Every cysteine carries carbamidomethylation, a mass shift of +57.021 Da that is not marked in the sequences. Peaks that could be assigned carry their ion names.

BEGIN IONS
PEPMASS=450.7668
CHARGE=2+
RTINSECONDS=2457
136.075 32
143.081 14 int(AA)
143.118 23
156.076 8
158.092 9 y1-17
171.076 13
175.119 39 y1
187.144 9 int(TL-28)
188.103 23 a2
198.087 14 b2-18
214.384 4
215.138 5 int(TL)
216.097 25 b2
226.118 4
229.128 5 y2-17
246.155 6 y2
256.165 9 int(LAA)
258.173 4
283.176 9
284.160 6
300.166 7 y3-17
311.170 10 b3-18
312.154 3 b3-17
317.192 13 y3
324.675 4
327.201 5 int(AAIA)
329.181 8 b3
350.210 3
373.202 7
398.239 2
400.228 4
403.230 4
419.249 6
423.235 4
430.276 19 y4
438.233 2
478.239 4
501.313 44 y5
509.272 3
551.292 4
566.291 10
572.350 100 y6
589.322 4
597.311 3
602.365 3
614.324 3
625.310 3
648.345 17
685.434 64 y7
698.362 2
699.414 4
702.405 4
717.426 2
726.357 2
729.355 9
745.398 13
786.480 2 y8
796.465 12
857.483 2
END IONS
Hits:
1. NTLAAIAAR	very high
Theoretical neutral mass: 899.5189 Da
Mass error: +0.2 ppm
Bonds covered: 8 of 8
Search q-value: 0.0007
Order not fixed by the main ion series: none

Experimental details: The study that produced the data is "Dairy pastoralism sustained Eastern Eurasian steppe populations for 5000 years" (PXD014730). Recorded for this sample: organism: Homo sapiens (ancient); material: dental calculus; extract: demineralized, SP3 protein extraction. The proteins were cleaved with trypsin. The mass spectrometer was Q Exactive.